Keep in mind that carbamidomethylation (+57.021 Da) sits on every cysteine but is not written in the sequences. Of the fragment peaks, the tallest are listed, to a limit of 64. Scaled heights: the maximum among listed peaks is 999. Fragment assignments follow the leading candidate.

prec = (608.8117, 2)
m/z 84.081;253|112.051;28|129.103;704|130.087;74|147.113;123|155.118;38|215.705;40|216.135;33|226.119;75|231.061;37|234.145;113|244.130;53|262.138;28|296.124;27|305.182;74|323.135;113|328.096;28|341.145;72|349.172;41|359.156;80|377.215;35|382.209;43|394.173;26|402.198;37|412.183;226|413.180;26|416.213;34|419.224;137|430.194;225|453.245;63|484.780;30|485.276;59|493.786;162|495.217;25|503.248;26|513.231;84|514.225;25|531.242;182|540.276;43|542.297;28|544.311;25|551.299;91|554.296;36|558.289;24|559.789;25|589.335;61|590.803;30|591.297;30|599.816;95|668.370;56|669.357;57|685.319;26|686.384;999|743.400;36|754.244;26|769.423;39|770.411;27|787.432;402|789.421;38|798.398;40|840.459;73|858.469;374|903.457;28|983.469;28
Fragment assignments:
* 147.113 = y1 +K
* 234.145 = y2 +S
* 305.182 = y3 +A
* 419.224 = y4 +N
* 589.335 = y6 +GI
* 686.384 = y7 +P
* 787.432 = y8 +T
* 858.469 = y9 +A
* 493.786 = y10^2 +K
* 551.299 = y11^2 +D
* 231.061 = b2 +DD
* 359.156 = b3 +K
* 430.194 = b4 +A
* 531.242 = b5 +T
* 685.319 = b7 +PG
* 798.398 = b8 +I
* 129.103 = y1-H2O
* 130.087 = y1-NH3
* 216.135 = y2-H2O
* 402.198 = y4-NH3
* 668.370 = y7-H2O
* 669.357 = y7-NH3
* 769.423 = y8-H2O
* 770.411 = y8-NH3
* 840.459 = y9-H2O
* 484.780 = y10-H2O^2
* 485.276 = y10-NH3^2
* 542.297 = y11-H2O^2
* 341.145 = b3-H2O
* 412.183 = b4-H2O
* 513.231 = b5-H2O
* 503.248 = a5
* 244.130 = DK internal
* 382.209 = PGIN internal
* 416.213 = DKAT internal
* 453.245 = PGINA internal
* 540.276 = PGINAS internal
* 84.081 = imm K-NH3
Matches: {"DDKATPGINASK": "firm"}
Calculated mass: 1215.6095 Da
Precursor mass error: -0.6 ppm
Cleavages seen: 11 of 11
Organism: Segatella baroniae

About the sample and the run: Organism(s): Segatella baroniae B14. The sample: strain: B14; material: cells; medium: M2-B. Digestion of the proteins employed trypsin. Measured on Q Exactive HF (HCD).